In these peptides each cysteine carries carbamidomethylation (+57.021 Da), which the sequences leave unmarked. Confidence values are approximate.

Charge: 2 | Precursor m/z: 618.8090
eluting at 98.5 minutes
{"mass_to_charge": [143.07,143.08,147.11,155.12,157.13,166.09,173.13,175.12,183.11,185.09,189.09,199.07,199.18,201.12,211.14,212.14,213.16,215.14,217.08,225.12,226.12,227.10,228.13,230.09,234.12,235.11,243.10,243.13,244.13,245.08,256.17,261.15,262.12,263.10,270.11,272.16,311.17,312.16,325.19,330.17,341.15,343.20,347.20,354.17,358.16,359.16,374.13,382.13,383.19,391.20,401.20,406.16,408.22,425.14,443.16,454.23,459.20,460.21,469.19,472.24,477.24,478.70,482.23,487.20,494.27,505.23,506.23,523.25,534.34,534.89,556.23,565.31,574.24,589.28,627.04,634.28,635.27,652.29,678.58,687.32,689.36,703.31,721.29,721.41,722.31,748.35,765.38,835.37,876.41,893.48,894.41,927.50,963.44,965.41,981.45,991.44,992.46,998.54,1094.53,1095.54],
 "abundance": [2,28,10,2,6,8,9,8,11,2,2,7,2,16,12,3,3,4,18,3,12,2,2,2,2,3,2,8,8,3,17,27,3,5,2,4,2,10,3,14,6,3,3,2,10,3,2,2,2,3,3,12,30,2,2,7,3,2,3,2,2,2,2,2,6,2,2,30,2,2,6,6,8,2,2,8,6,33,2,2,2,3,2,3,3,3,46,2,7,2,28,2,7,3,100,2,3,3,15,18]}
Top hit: AALSELEDFNK 99%
Elemental formula: C54H85N13O20
Precursor mass error: +0.1 ppm
Cleavages seen: 9 of 10
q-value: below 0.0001
Protein match: Methyl-accepting transducer domain-containing protein (B9G79_17005, A0A1Z3NCH8)
Residues: 143-153
Order taken from the database: none
Peak identities: 143.08 b_2, 147.11 y_1, 173.13 LS-CO internal, 183.11 LS-H2O internal, 189.09 SE-CO internal, 199.07 SE-H2O internal, 201.12 LS internal, 215.14 EL-CO internal, 217.08 SE internal, 225.12 EL-H2O internal, 234.12 FN-CO internal, 235.11 DF-CO internal, 243.13 EL internal, 244.13 y_2-NH3, 245.08 ED internal, 256.17 b_3, 261.15 y_2, 262.12 FN internal, 263.10 DF internal, 272.16 ALS internal, 312.16 LSE-H2O internal, 325.19 b_4-H2O, 330.17 LSE internal, 343.20 b_4, 358.16 LED internal, 383.19 y_6++, 391.20 y_3-NH3, 401.20 ALSE internal, 408.22 y_3, 454.23 b_5-H2O, 472.24 b_5, 482.23 y_8-H2O++, 487.20 ELED internal, 505.23 LEDF internal, 523.25 y_4, 634.28 y_5-H2O, 652.29 y_5, 748.35 y_6-NH3, 765.38 y_6, 876.41 y_7-H2O, 894.41 y_7, 963.44 y_8-H2O, 981.45 y_8, 1094.53 y_9, 1095.54 y_9 isotope

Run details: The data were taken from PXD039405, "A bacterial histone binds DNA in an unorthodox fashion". Sample conditions: organism: Bdellovibrio bacteriovorus; material: cells; extract: whole cell extract; method: Q Exactive, HCD, 120 min gradient. Enzymatic digestion was performed using trypsin. Peptides were fragmented with HCD.